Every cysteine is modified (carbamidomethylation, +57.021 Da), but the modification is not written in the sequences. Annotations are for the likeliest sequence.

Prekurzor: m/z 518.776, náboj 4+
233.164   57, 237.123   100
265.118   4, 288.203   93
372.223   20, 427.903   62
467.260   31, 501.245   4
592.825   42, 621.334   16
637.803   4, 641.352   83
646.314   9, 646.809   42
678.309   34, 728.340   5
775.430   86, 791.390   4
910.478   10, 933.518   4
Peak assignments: 641.35: y12++; 427.90: y12+++; 592.83: y11++; 678.31: b5; 372.22: y4; 791.39: b6
Match: KYQEELPGLERPPYPGAK - 0.60; alternatively something else - 0.40
Neutral mass: 2071.075 Da

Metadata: The sample was taken from Pseudomonas putida KT2440. Conditions of this sample: strain: PaW85 (KT2440 isogenic); material: whole cells; genotype: truA deletion; medium: M9 glucose + casamino acids; time: mid-log phase. Digestion enzyme: trypsin. The peptides were measured on LTQ Orbitrap XL.